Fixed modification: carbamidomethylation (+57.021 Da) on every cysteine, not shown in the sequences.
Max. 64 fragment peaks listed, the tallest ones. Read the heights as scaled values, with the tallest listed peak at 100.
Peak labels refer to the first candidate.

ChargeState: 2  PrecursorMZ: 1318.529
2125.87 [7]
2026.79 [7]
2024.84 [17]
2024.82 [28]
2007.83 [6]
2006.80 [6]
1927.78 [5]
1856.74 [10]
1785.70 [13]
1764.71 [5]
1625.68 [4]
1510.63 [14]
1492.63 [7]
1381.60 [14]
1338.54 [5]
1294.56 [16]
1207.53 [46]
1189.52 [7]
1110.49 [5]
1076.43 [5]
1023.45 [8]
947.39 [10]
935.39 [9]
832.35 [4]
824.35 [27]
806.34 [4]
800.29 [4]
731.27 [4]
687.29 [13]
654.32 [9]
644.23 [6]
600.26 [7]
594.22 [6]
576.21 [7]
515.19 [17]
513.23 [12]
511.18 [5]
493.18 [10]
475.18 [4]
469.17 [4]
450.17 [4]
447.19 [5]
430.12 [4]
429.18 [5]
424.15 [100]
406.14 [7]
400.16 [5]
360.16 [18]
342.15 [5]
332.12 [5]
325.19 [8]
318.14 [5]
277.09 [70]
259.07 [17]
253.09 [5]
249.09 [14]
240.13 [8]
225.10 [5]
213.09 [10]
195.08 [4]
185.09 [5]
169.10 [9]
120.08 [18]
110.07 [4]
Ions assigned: immonium H 110.07 | immonium F 120.08 | internal PA 169.10 | internal SP 185.09 | b2-CH4SO 213.09 | internal HS 225.10 | internal PAA 240.13 | a2 249.09 | internal HD 253.09 | b2-H2O 259.07 | b2 277.09 | b3-CH4SO 360.16 | internal PAAC 400.16 | b3-H2O 406.14 | b3 424.15 | b4-CH4SO 447.19 | b4-H2O 493.18 | b4 511.18 | y4 513.23 | internal PAACD 515.19 | b5-H2O 594.22 | y5 600.26 | internal PAACDE 644.23 | y6 687.29 | y7-H2O 806.34 | y7 824.35 | y8-NH3 935.39 | b9-CH4SO 947.39 | y9 1023.45 | y10 1110.49 | y11-H2O 1189.52 | y11 1207.53 | y12 1294.56 | y13 1381.60 | y14-H2O 1492.63 | y14 1510.63 | y15 1625.68 | y16 1785.70 | y17 1856.74 | y18 1927.78 | y19-H2O 2006.80 | y19 2024.82 | y20 2125.87
Proposed sequence: M[Oxidation]EFSTPAACDESSPSAQHSSHDEL
Posterior probability: 99%
Modified residues: oxidation on M1
Explained intensity: 84%
Cleavages seen: 18 of 23
Protein: Glucosidase 2 subunit beta (LOC118269710, A0A2H1VSG9)
Precursor neutral mass: 2635.043 Da
Order taken from the database: M1-E2, A16-Q17, H21-L24

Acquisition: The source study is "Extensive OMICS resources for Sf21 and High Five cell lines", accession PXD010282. The study covers Spodoptera frugiperda and Trichoplusia ni. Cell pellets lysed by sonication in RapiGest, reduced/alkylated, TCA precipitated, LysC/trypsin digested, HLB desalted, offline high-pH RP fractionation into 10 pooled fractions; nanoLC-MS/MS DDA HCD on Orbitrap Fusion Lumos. Proteins were cut into peptides with trypsin. Fragments with a clear isotope pattern were recalculated as singly charged ions.